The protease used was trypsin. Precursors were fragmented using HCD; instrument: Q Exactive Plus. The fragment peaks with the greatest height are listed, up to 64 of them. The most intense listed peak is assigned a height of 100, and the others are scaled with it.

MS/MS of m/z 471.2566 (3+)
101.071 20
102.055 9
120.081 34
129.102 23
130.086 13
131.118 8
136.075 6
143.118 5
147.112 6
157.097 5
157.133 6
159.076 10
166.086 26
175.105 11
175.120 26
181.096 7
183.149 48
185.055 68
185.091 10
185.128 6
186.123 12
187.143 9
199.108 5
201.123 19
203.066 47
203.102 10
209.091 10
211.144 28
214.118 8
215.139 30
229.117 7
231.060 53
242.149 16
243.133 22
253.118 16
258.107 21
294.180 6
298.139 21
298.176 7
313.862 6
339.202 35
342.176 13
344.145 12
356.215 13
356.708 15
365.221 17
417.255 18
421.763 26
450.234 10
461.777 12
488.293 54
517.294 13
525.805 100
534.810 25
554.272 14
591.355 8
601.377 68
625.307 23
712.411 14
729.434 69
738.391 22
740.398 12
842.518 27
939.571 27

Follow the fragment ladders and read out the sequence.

Since the precursor at m/z 471.2566 has charge 3+, its neutral mass is 1410.748 Da.

Beginning at water plus a proton (19.018), read the y ions from the C-terminus:
y1 175.120: +156.102 = R
y3 417.255: +242.135 = maybe E + L/I, or K + N; order not shown
y4 488.293: +71.038 = A
y5 601.377: +113.084 = L/I
y6 729.434: +128.057 = Q
y7 842.518: +113.084 = L/I
y8 939.571: +97.053 = P
From the last y ion up to MH+: 472.18 = unidentified residues

b series | from N-terminus | start H+ (1.007):
b2 231.060: +230.053 = a mass that would fit D + D
b3 344.145: +113.085 = L/I

Joining the ladders at b 344.145 and y 939.571: 129.05 = E

Partial sequence: {230.053}LEPLQLA{242.135}R. Any L could be I.

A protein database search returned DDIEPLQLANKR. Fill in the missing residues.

230.053 = DD (calculated 230.054)
242.135 = NK (calculated 242.138)
Whole peptide: calculated 1410.747 Da, measured 1410.748.

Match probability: 0.99
Explained peaks: y1+ +R (175.12) | y3+ +NK (417.26) | y4+ +A (488.29) | y5+ +L (601.38) | y6+ +Q (729.43) | y6++ (365.22) | y7+ +L (842.52) | y7++ (421.76) | y8+ +P (939.57) | y9++ +E (534.81) | y10++ +I (591.36) | b2+ +DD (231.06) | b3+ +I (344.15) | y6-NH3+ (712.41) | y6-NH3++ (356.71) | y8-NH3++ (461.78) | y9-H2O++ (525.81) | a2+ (203.07) | internal LA-CO (157.13) | internal PL-CO (183.15) | internal LA (185.13) | internal DI-CO (201.12) | internal PL (211.14) | internal IE-CO (215.14) | internal DI (229.12) | internal LQ (242.15) | internal IE (243.13) | internal PLQ (339.20) | imm(Q) (101.07) | imm(E) (102.06)